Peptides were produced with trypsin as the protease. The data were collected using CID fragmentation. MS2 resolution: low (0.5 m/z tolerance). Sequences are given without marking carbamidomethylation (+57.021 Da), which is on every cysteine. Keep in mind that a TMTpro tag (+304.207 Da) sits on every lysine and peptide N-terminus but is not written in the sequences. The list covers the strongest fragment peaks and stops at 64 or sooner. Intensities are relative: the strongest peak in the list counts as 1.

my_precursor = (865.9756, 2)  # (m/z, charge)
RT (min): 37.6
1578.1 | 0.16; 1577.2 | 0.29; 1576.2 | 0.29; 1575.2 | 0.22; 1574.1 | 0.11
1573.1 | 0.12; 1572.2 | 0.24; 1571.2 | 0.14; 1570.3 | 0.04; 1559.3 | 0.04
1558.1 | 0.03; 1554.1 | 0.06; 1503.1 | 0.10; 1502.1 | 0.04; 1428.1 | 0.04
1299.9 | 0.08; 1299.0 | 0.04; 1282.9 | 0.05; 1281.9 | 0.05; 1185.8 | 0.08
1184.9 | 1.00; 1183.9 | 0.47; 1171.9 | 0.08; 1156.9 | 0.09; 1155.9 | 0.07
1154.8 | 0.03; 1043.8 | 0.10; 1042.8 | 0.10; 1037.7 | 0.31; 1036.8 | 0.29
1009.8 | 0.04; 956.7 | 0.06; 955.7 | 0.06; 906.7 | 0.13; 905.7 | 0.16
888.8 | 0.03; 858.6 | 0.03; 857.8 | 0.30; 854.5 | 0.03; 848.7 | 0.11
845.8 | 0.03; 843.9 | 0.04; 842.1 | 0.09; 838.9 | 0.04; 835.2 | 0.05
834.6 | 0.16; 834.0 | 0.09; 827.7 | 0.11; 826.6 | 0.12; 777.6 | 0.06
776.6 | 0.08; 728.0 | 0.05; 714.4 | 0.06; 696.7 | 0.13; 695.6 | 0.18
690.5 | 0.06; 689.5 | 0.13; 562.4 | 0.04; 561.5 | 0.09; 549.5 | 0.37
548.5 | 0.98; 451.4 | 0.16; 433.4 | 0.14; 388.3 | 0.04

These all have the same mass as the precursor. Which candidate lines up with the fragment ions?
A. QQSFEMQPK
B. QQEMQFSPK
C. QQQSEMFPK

Which one? C, QQQSEMFPK.

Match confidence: 0.99
Identified fragments: 548.5 = y2 | 1183.9 = b7 | 549.5 = y2 13C | 1036.8 = b6 | 695.6 = y3 | 905.7 = b5 | 451.4 = y1 | 433.4 = b1 | 689.5 = b3 | 826.6 = y4 | 1042.8 = y6 | 561.5 = b2 | 776.6 = b4 | 690.5 = b3 13C | 955.7 = y5 | 1281.9 = y8-NH3 | 1282.9 = y8-NH3 13C | 562.4 = b2 13C